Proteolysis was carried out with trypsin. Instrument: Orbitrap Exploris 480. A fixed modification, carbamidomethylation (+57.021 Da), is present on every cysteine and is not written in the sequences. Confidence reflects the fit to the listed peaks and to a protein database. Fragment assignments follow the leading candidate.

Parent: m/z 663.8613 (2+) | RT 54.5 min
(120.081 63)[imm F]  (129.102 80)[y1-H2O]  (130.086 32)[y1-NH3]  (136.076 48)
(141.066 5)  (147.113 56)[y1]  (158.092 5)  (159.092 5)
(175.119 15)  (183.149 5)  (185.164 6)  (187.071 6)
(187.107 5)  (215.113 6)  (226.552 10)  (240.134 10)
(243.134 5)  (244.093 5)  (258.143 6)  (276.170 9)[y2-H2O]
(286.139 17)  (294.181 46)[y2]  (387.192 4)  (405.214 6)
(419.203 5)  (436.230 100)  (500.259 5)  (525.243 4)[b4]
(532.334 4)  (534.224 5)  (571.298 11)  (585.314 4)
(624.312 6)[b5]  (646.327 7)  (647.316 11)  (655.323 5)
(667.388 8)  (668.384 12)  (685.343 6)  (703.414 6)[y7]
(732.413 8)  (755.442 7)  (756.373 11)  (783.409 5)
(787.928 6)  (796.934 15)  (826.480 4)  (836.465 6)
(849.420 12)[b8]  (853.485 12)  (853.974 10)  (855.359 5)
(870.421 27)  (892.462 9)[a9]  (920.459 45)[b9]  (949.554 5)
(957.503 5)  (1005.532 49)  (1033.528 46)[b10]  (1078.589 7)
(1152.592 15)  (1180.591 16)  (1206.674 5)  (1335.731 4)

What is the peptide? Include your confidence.
[Gln->pyro-Glu]-QQERVPAGAIFK
Assignment confidence: almost certain, 99%
Not ruled out: none
Likely co-fragmented peptide: RLWDNANYFK [z=2] - b4 571.298, b5 685.343, b6 756.373, b7 870.421